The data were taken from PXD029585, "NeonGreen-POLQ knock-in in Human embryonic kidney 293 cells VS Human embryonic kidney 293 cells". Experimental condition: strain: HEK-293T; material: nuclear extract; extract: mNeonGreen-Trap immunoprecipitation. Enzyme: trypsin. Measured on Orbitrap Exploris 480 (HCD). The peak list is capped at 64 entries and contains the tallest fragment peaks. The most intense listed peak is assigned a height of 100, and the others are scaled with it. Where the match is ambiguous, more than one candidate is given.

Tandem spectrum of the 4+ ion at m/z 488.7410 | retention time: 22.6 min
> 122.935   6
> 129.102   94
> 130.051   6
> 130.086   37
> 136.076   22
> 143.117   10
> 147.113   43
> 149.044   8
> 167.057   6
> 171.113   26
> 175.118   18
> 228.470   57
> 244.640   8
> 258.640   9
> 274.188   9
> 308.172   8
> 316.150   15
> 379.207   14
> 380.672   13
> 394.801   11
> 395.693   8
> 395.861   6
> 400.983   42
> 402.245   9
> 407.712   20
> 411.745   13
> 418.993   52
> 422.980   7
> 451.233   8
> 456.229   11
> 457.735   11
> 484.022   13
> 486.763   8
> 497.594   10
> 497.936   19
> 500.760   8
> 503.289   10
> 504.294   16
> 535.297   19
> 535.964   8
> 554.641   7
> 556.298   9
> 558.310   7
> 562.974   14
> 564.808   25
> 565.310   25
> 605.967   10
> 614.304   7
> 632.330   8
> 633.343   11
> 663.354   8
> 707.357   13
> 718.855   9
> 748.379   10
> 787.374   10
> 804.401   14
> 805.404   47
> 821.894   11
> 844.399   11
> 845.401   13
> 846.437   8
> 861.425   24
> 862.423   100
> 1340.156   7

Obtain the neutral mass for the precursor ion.
Multiplying (m/z − 1.00728) by 4 gives a neutral mass of 1950.935 Da.

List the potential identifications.
HGLAHDEMKSPREPGYK 99%

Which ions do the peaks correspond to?
129.10 [y(1)-H2O]; 147.11 [y(1)]; 130.09 [y(1)-NH3]; 136.08 [Y immonium]; 316.15 [b(6)²⁺]; 379.21 [b(4)]; 380.67 [b(7)²⁺]; 821.89 [b(15)²⁺]; 787.37 [y(13)²⁺]; 258.64 [b(5)²⁺]; 718.86 [y(12)²⁺]; 846.44 [y(7)]; 308.17 [b(3)]

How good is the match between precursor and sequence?
The error is -1.1 ppm, given a calculated m/z of 488.7415.

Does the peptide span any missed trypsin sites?
Cleavage did not occur after K9 and R12; the total is 2.